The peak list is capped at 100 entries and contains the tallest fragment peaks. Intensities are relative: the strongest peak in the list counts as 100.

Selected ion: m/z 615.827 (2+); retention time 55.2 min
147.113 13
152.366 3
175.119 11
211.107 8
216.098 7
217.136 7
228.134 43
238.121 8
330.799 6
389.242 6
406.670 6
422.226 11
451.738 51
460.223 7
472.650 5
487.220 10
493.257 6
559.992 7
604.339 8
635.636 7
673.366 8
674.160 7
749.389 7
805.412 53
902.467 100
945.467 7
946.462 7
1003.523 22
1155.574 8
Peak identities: 175.119: y1; 604.339: y5; 805.412: y8; 902.467: y9; 451.738: y9^2; 1003.523: y10; 228.134: b2; 673.366: y6-18; 493.257: y10-18^2; 211.107: b2-17; 216.098: int. NT
ID: INTPGGSLQSTR [90%]
Modified residues: none
Chemical formula: C50H87N17O19
Monoisotopic mass: 1229.6364 Da
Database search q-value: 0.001
Source protein: Uncharacterized protein (B9G79_07680, A0A1Z3N7M5)
Residues: 58-69
Measured neutral mass: 1229.639 Da
Residues whose order the peaks leave open: I1-N2, G5-S7, L8-T11

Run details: Enzyme used for proteolysis: trypsin. Peptides were fragmented with HCD.